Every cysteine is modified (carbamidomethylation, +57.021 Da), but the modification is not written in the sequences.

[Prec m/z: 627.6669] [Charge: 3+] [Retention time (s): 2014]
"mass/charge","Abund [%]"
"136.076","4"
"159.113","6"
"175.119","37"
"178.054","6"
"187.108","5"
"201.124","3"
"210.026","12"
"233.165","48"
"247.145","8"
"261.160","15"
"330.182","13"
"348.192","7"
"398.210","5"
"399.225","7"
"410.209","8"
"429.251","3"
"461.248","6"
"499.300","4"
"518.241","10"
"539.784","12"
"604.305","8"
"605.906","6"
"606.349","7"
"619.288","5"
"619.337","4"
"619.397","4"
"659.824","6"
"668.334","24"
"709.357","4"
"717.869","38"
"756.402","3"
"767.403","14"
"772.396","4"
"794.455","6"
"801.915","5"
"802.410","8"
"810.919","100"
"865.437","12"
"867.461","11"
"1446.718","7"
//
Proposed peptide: FLSVVQEGRPHLPMDR
Match confidence: near certain
Monoisotopic mass: 1879.9727 Da
Intensity explained: 79%
Bonds covered: 10 of 15
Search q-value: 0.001
From protein: Putative Signal peptide peptidase SppA (NITINOP_2880, A0A0S4KTS5)
Species: Candidatus Nitrospira
Neutral mass: 1879.979 Da
Residues the ladder does not order: G8-R9, P10-L12, P13-D15
Assigned peaks: internal SV-CO 159.113, y1 175.119, internal SV 187.108, internal LS 201.124, a2 233.165, b2 261.160, b3-H2O 330.182, b3 348.192, b4-H2O 429.251, y4 518.241, y9(2+) 539.784, y10(2+) 604.305, y11-NH3(2+) 659.824, y11(2+) 668.334, y12-NH3(2+) 709.357, y12(2+) 717.869, y13(2+) 767.403, y14-H2O(2+) 801.915, y14-NH3(2+) 802.410, y14(2+) 810.919, y7 865.437, y15(2+) 867.461

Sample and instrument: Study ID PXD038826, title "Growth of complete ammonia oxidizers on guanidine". Species: Candidatus Nitrospira inopinata. Proteolysis was carried out with trypsin. The peptide ions were fragmented by HCD; the mass spectrometer was Q Exactive HF.